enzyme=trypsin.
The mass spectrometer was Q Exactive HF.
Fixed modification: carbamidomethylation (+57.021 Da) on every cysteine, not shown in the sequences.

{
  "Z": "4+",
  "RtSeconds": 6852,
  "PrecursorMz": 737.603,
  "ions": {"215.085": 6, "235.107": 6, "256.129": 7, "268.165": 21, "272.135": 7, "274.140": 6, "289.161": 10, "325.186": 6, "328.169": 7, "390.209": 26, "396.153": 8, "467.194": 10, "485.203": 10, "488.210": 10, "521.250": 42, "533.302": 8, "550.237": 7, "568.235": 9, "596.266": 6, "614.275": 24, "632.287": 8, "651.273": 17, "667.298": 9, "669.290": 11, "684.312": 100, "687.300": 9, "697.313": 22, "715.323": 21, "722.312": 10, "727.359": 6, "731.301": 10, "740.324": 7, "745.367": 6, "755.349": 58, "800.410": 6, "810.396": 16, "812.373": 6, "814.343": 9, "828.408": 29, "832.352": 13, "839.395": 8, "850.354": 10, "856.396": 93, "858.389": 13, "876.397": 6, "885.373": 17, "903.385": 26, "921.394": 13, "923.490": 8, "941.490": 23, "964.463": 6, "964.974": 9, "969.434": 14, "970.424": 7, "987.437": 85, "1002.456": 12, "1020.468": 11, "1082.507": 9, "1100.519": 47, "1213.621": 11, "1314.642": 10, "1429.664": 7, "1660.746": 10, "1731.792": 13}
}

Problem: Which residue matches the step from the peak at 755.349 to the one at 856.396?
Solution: For a gap of 101.047, the match is threonine (T), with residue mass 101.048.

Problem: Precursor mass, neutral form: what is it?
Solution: It comes to 2946.383 Da, via (m/z − 1.00728) × 4.

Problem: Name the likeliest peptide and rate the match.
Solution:
1. TATYSYYAVPVAGSSDTLLMTAYMTNR (very strong)

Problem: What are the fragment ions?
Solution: 289.161 y2+; 390.209 y3+; 521.250 y4+; 684.312 y5+; 755.349 y6+; 856.396 y7+; 987.437 y8+; 1100.519 y9+; 1213.621 y10+; 1314.642 y11+; 1429.664 y12+; 1660.746 y15+; 1731.792 y16+; 964.463 y18++; 274.140 b3+; 687.300 b6+; 850.354 b7+; 921.394 b8+; 1020.468 b9+; 272.135 y2-NH3+; 969.434 y8-H2O+; 970.424 y8-NH3+; 1082.507 y9-H2O+; 256.129 b3-H2O+; 669.290 b6-H2O+; 832.352 b7-H2O+; 903.385 b8-H2O+; 1002.456 b9-H2O+; 235.107 internal-YA; 268.165 internal-AVP; 325.186 internal-PVAG; 467.194 internal-MTAY; 485.203 internal-SYYA

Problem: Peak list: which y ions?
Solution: y2, y3, y4, y5, y6, y7, y8, y9, y10, y11, y12, y15, y16 and y18.

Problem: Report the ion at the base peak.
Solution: m/z 684.312, ion y5+, the last 5 residues (YMTNR), charge 1+.